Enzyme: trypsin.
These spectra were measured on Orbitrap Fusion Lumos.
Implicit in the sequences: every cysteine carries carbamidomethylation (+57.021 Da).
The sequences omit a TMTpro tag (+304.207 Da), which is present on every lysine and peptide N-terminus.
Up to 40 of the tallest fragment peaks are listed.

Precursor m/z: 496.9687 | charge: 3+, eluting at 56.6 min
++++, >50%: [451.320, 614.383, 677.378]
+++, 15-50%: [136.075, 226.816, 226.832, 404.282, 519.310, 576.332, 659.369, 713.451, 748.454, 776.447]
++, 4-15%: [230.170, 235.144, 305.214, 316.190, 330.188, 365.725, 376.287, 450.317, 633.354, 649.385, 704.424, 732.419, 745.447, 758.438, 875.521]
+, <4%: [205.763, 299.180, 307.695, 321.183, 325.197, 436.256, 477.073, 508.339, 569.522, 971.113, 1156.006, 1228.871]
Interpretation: VN(+0.98)GTVVYK
Est. probability: 99%
Modifications: deamidation on N2 | Molecular formula: C56[13C]14H115N11[15N]4O19 | Bond coverage: 7 of 7 | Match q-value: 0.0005 | Protein: ABC-type transporter involved in lipoprotein release (lolE, Q6MIL7) | Protein's organism: Bdellovibrio bacteriovorus | Order taken from the database: none
Assigned peaks:
451.320	y_1
614.383	y_2
307.695	y_2++
713.451	y_3
404.282	b_1
519.310	b_2
576.332	b_3
677.378	b_4
776.447	b_5
875.521	b_6
299.180	y_2-NH3++
659.369	b_4-H2O
758.438	b_5-H2O
376.287	a_1
649.385	a_4
748.454	a_5
136.075	Imm-Y
305.214	cleaved tag